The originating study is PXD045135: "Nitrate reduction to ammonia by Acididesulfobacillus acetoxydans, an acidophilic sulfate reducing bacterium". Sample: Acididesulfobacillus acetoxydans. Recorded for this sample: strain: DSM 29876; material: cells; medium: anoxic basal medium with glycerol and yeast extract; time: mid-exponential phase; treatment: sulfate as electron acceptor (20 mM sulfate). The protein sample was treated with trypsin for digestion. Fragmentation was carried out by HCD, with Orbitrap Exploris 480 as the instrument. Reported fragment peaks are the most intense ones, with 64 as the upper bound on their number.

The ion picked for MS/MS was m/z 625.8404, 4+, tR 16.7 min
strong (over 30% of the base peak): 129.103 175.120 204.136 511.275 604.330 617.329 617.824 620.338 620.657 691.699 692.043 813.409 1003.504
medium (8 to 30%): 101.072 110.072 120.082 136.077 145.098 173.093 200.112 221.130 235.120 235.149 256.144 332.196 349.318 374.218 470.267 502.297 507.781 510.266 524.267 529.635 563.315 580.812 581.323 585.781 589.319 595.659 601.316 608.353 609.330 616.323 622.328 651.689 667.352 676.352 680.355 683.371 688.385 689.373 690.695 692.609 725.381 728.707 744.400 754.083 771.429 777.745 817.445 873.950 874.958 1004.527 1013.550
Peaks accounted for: y2 (204.136); y3 (332.196); y5 (502.297); y6 (688.385); y9 (1013.550); y15(3+) (563.315); b6 (676.352); b7 (813.409); b9(2+) (524.267); b10(2+) (580.812); b11(2+) (616.323); b12(2+) (680.355); b13(2+) (744.400); b18(3+) (690.695); y1-H2O (129.103); y18-NH3(2+) (1004.527); a2 (235.149); immonium Q (101.072); immonium H (110.072); immonium Y (136.077)
Top hit: VYRGAEHPHLAQKPEVWAVQGK (99%)
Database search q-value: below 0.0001
Species: Acididesulfobacillus acetoxydans
Order not fixed by the main ion series: V1-E6, P8-H9, P14-V16, G21-K22